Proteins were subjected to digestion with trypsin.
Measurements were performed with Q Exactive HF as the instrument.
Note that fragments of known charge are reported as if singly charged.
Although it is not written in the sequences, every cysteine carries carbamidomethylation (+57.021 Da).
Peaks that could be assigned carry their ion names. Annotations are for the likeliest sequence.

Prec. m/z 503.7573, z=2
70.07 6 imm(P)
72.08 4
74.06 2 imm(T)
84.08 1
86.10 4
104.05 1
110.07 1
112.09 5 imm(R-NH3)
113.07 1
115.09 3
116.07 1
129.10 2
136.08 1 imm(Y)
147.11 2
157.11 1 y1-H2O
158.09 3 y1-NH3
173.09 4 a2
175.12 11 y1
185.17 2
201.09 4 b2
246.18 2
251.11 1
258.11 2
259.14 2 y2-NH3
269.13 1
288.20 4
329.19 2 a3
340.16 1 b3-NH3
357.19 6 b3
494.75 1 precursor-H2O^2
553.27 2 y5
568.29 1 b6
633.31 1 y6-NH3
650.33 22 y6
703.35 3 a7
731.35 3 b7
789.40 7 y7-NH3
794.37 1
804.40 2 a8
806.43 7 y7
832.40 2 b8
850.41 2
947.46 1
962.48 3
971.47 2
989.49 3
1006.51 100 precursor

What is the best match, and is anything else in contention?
{"AERPGGYTR": "confident"}

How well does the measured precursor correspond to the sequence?
Theory gives m/z 503.7569; the error is then +0.8 ppm.